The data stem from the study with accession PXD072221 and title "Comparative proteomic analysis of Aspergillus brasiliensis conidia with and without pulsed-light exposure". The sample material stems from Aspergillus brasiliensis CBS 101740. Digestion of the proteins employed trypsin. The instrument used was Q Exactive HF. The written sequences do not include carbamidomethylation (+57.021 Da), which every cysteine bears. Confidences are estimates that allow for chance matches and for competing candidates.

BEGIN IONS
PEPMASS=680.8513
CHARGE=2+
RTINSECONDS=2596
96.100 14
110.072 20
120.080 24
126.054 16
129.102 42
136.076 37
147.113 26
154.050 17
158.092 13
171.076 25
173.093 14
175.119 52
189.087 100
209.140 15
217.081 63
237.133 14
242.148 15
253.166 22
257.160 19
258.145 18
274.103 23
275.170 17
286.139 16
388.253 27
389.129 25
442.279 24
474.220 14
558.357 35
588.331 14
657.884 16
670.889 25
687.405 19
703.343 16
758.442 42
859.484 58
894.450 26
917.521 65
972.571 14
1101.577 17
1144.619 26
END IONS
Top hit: SEGDLTAEGIIQK
How sure: 99%
Not ruled out: n/a
Chemical formula: C57H97N15O23; Calculated mass: 1359.6882 Da; Cleavages seen: 10 of 12; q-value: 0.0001; Protein's organism: Aspergillus brasiliensis; Neutral mass: 1359.688 Da
Annotated peaks: y(1)-H2O+ = 129.10, y(1)+ = 147.11, int. TA = 173.09, a(2)+ = 189.09, b(2)+ = 217.08, int. IQ = 242.15, y(2)-H2O+ = 257.16, y(2)-NH3+ = 258.15, b(3)+ = 274.10, y(2)+ = 275.17, int. GDL = 286.14, y(3)+ = 388.25, b(4)+ = 389.13, y(5)+ = 558.36, y(6)+ = 687.41, y(7)+ = 758.44, y(8)+ = 859.48, y(9)+ = 972.57, y(11)+ = 1144.62